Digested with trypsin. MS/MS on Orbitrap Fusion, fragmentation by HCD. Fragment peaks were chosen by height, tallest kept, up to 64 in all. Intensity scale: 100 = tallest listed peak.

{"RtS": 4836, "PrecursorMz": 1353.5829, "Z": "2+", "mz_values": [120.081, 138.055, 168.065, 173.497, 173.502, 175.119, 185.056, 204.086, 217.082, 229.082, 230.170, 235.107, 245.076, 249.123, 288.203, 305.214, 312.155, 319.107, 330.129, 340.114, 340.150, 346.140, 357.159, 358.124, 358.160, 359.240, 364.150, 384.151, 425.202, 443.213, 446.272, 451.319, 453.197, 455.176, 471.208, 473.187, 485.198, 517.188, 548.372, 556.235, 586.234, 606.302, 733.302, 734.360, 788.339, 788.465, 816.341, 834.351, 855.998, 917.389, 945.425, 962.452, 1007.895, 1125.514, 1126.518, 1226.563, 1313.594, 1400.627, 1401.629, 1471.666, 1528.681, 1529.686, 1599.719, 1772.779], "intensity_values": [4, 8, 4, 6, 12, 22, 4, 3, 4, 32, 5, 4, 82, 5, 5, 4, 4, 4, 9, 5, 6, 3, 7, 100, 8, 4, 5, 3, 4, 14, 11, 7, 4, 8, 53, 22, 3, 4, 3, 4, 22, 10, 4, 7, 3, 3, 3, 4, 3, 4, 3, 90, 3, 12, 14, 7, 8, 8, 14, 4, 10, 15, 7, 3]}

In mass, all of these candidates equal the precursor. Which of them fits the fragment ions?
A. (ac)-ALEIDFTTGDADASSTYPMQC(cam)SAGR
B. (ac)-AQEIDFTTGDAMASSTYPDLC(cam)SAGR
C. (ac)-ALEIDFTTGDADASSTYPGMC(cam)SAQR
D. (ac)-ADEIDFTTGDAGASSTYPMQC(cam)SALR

D

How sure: firm, 99%
Peaks accounted for:
m/z 175.119: y(1)
m/z 288.203: y(2)
m/z 359.240: y(3)
m/z 446.272: y(4)
m/z 606.302: y(5)
m/z 734.360: y(6)
m/z 962.452: y(8)
m/z 1125.514: y(9)
m/z 1226.563: y(10)
m/z 1313.594: y(11)
m/z 1400.627: y(12)
m/z 1471.666: y(13)
m/z 1528.681: y(14)
m/z 1599.719: y(15)
m/z 229.082: b(2)
m/z 358.124: b(3)
m/z 471.208: b(4)
m/z 586.234: b(5)
m/z 733.302: b(6)
m/z 834.351: b(7)
m/z 945.425: y(8)-NH3
m/z 340.114: b(3)-H2O
m/z 453.197: b(4)-H2O
m/z 816.341: b(7)-H2O
m/z 917.389: b(8)-H2O
m/z 330.129: a(3)
m/z 443.213: a(4)
m/z 217.082: int DE-CO
m/z 245.076: int DE
m/z 249.123: int FT
m/z 319.107: int C(cam)SA
m/z 340.150: int DEI-H2O
m/z 346.140: int DFT-H2O
m/z 357.159: int PMQ
m/z 358.160: int DEI
m/z 364.150: int DFT
m/z 473.187: int DEID
m/z 517.188: int PMQC(cam)
m/z 120.081: immonium F
m/z 1126.518: y(9)+i
m/z 1529.686: y(14)+i